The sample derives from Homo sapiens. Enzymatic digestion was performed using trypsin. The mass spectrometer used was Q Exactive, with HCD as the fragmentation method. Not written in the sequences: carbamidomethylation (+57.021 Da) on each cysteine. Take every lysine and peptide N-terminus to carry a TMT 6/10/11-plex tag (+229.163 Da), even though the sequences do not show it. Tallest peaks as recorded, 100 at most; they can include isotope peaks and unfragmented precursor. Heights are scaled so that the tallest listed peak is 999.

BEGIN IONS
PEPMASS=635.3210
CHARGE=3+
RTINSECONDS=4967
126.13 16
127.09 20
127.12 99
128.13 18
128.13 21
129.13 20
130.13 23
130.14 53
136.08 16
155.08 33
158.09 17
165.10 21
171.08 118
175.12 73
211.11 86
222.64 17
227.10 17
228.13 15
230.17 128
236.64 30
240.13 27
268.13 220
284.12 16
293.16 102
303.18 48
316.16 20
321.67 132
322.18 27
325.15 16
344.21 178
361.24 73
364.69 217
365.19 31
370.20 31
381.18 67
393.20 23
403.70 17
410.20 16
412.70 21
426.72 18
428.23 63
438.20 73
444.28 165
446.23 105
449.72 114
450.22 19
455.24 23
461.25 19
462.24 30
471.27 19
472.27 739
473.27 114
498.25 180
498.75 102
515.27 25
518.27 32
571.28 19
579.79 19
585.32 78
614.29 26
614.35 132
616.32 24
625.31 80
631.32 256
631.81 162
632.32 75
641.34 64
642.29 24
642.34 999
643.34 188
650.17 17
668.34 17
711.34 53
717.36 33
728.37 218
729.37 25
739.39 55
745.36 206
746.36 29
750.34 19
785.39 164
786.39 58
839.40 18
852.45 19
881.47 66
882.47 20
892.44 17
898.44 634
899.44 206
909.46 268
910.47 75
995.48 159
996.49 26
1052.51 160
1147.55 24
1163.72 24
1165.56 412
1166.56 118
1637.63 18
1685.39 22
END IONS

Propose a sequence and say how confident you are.
#1 NQP[+15.9949]GPP[+15.9949]GPP[+15.9949]GPP[+15.9949]GSAGAR, probability 0.90

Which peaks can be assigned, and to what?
{"175.12": "y1", "303.18": "y3", "461.25": "y5", "518.27": "y6", "631.32": "y7", "316.16": "y7++", "728.37": "y8", "364.69": "y8++", "785.39": "y9", "393.20": "y9++", "898.44": "y10", "449.72": "y10++", "995.48": "y11", "498.25": "y11++", "1052.51": "y12", "1165.56": "y13", "631.81": "y14++", "344.21": "b1", "472.27": "b2", "585.32": "b3", "642.34": "b4", "739.39": "b5", "852.45": "b6", "909.46": "b7", "158.09": "y1-NH3", "614.29": "y7-NH3", "711.34": "y8-NH3", "1147.55": "y13-H2O", "455.24": "b2-NH3", "625.31": "b4-NH3", "892.44": "b7-NH3", "444.28": "a2", "614.35": "a4", "881.47": "a7", "127.09": "int. GP-CO", "155.08": "int. GP", "171.08": "int. P[+15.9949]G", "211.11": "int. PP[+15.9949]", "268.13": "int. P[+15.9949]GP", "325.15": "int. GPP[+15.9949]G", "381.18": "int. P[+15.9949]GPP[+15.9949]", "438.20": "int. P[+15.9949]GPP[+15.9949]G", "230.17": "tag ion", "126.13": "reporter", "127.12": "reporter", "128.13": "reporter", "128.13": "reporter", "129.13": "reporter", "130.13": "reporter", "130.14": "reporter", "365.19": "y8++ M+1", "450.22": "y10++ M+1", "473.27": "b2 M+1", "498.75": "y11++ M+1", "632.32": "y14++ M+1", "643.34": "b4 M+1", "729.37": "y8 M+1", "786.39": "y9 M+1", "882.47": "a7 M+1", "899.44": "y10 M+1", "910.47": "b7 M+1", "996.49": "y11 M+1", "1166.56": "y13 M+1"}